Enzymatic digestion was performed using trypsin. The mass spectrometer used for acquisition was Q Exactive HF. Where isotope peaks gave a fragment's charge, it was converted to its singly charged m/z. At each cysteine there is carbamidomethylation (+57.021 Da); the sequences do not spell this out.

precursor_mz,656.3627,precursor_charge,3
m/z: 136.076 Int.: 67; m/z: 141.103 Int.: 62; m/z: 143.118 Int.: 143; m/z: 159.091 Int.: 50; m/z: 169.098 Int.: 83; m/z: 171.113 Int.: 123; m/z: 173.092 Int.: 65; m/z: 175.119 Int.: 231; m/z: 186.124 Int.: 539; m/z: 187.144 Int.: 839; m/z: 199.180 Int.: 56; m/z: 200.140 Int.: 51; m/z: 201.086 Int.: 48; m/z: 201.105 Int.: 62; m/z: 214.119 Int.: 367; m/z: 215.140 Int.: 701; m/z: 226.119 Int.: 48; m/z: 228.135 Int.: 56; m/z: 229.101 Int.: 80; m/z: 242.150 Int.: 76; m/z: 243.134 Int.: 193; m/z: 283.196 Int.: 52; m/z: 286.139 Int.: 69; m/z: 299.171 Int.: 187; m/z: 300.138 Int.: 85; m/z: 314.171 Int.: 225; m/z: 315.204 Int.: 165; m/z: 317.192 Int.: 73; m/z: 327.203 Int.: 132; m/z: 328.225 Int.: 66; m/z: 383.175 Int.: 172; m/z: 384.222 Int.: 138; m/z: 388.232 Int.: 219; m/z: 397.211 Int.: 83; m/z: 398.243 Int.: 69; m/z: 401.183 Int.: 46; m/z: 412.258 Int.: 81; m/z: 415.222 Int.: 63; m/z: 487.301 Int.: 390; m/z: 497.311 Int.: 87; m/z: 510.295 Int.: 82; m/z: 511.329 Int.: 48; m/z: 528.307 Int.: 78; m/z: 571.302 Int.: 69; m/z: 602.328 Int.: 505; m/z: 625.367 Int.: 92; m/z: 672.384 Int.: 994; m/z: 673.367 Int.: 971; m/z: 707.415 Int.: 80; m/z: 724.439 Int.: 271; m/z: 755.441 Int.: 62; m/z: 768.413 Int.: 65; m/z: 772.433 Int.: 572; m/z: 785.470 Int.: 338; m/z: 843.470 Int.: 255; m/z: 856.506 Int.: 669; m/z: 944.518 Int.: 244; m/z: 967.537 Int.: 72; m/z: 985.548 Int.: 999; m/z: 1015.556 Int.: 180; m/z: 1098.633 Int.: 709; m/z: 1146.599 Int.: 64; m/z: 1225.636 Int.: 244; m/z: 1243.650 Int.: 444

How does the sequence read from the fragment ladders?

Precursor m/z 656.3627, charge 3+, neutral mass 1966.066 Da.

With water plus a proton (19.018) as the starting point, the y ladder from the C-terminus reads:
y1 175.119: +156.101 = R
y3 317.192: +142.073 = maybe A + A
y4 388.232: +71.040 = A
y5 487.301: +99.069 = V
y6 602.328: +115.027 = D
y7 673.367: +71.039 = A
y8 772.433: +99.066 = V
y9 843.470: +71.037 = A
y10 944.518: +101.048 = T
y11 1015.556: +71.038 = A
y12 1146.599: +131.043 = M
y13 1243.650: +97.051 = P
MH+ - last y ion: 723.42 = an unassigned stretch

b-ion series, N-terminus onward, starting at 1.007 (a proton):
b2 214.119: +213.112 = possibly G + R, or N + V (order not shown)
b3 327.203: +113.084 = L/I
b4 384.222: +57.019 = G
b5 497.311: +113.089 = L/I
b6 625.367: +128.056 = Q
b7 724.439: +99.072 = V

Together the steps give [213.112]LGLQVPMATAVADVA[142.073]R, with each open stretch written as its mass. Any L could be I.

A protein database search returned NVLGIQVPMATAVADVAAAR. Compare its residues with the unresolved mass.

- NV: calculated 213.111, observed 213.112
- AA: calculated 142.074, observed 142.073
The whole peptide comes to 1966.067 Da, against 1966.066 measured.

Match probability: 0.99
Explained peaks: 673.367 -> y7, 772.433 -> y8, 186.124 -> a2, 602.328 -> y6, 1243.650 -> y13, 487.301 -> y5, 214.119 -> b2, 724.439 -> b7, 843.470 -> y9, 1225.636 -> y13-H2O, 944.518 -> y10, 175.119 -> y1, 388.232 -> y4, 299.171 -> GIQ internal, 1015.556 -> y11, 143.118 -> LG-CO internal, 384.222 -> b4, 327.203 -> b3, 171.113 -> LG internal, 625.367 -> b6, 497.311 -> b5, 300.138 -> PMA internal, 412.258 -> LGIQ internal, 707.415 -> b7-NH3, 229.101 -> PM internal, 242.150 -> IQ internal, 317.192 -> y3, 398.243 -> GIQV internal, 286.139 -> VAD internal, 173.092 -> AT internal, 1146.599 -> y12, 201.105 -> PM-CO internal, 228.135 -> QV internal, 200.140 -> QV-CO internal, 401.183 -> PMAT internal